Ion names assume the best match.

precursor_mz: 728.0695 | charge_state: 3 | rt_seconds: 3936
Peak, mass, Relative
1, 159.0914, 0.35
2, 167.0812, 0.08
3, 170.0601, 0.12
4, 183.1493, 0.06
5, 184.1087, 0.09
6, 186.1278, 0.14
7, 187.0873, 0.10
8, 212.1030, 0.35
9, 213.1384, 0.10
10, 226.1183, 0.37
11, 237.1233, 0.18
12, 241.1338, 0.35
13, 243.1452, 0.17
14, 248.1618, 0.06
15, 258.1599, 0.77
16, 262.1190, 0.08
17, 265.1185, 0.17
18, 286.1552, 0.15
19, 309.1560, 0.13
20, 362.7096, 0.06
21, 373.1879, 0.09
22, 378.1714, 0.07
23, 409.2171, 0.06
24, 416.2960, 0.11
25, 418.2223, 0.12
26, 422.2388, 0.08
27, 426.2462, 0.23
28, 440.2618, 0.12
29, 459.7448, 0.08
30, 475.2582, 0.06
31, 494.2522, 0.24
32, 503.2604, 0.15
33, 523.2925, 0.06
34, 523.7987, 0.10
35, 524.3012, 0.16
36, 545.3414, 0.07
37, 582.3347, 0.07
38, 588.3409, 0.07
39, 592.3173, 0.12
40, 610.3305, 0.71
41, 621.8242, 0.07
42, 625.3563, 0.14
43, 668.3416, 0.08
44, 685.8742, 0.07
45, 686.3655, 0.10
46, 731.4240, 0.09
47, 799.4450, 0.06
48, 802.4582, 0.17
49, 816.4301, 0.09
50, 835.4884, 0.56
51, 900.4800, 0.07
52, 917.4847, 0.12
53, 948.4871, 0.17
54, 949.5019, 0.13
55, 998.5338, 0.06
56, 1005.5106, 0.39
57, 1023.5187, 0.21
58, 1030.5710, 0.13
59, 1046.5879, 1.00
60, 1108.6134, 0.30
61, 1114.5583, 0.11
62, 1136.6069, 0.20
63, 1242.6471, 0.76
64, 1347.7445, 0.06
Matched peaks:
y_9	1046.5879
b_2	258.1599
b_6	610.3305
y_7	835.4884
b_10-H2O	1005.5106
int. PQ	226.1183
b_2-NH3	241.1338
int. PN	212.1030
a_11	1108.6134
b_4	426.2462
b_10	1023.5187
b_11	1136.6069
int. TY-CO	237.1233
int. TY	265.1185
y_4	524.3012
b_10-H2O^2	503.2604
y_5	625.3563
int. PNP	309.1560
b_6-H2O	592.3173
b_8^2	418.2223
y_9^2	523.7987
int. PN-CO	184.1087
b_9-H2O^2	459.7448
int. IPNP	422.2388
a_6	582.3347
int. PITYL	588.3409
b_5	523.2925
y_12	1347.7445
int. PITY	475.2582
b_4-NH3	409.2171
y_2	248.1618
Possible identities:
  RTPAPSPQTSIPNPITYLTK [0.99]
Precursor mass error: +3.3 ppm | Share of listed intensity explained: 63% | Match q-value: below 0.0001

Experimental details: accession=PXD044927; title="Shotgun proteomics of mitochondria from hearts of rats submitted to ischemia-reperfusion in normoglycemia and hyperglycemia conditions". Organism(s): Rattus norvegicus. Recorded for this sample: material: cardiac mitochondria; treatment: ex vivo ischemia-reperfusion; medium: hyperglycemic Krebs-Henseleit buffer. The enzyme used for digestion was trypsin. Instrument: Q Exactive HF.